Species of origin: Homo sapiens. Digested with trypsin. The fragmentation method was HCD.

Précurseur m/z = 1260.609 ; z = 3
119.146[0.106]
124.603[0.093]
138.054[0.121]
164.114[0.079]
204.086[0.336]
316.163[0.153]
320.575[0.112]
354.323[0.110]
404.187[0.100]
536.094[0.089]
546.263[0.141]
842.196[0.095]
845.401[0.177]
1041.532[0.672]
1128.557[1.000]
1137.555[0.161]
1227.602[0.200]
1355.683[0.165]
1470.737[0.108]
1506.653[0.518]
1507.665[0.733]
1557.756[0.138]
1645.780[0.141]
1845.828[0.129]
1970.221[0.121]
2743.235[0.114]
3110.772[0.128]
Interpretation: KQDYSPSSGEAQEVPFALSLSSDGAVSPVGELAAGGDR selected as M+1
Reliability: 60%
Close rivals: another sequence or form, 40%
Annotated peaks: internal PFA (316.16) | y4 (404.19) | y6 (546.26) | y9 (845.40) | y11 (1041.53) | y12 (1128.56) | y15 (1355.68) | y16 (1470.74) | b14 (1506.65) | b14 isotope (1507.67) | y17 (1557.76)